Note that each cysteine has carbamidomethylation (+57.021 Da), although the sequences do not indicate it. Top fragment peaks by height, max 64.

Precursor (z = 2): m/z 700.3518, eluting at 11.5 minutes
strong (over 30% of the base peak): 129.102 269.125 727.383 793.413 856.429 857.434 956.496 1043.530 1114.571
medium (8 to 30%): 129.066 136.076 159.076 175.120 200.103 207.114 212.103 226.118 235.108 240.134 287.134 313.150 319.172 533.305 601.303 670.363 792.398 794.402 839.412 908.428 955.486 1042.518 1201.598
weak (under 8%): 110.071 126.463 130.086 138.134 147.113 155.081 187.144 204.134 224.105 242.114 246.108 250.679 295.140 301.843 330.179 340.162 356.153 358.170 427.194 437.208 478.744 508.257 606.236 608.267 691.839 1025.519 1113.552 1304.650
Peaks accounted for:
* 110.07 = Imm-H
* 129.07 = b2
* 175.12 = y1
* 200.10 = b3
* 246.11 = internal-SAS
* 269.13 = b4-18
* 287.13 = b4
* 319.17 = y3
* 330.18 = a5
* 340.16 = b5-18
* 358.17 = b5
* 427.19 = b6-18
* 533.31 = y5
* 670.36 = y6
* 691.84 = precursor-17^2
* 727.38 = y7
* 839.41 = y8-17
* 856.43 = y8
* 955.49 = y9
* 1042.52 = y10
* 1113.55 = y11
Assignment: AGASASVEGHTLGSR (prob. 0.99)
Modified residues: none
Calculated monoisotopic mass: 1398.6852 Da
Precursor error: +2.8 ppm
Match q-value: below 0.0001

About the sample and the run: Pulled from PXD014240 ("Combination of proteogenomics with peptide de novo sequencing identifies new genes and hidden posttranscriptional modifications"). The sample analysed here came from Sordaria macrospora. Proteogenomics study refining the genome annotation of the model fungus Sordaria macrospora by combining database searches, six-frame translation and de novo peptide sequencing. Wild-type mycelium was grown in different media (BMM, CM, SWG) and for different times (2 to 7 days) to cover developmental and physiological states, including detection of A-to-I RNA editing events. Sample details: strain: R19027 (wild type); genotype: wild type; genome: PRJNA391581; material: mycelium; time: 7 days; medium: BMM liquid medium; method: trypsin digestion, pH 8. Protein cleavage by trypsin.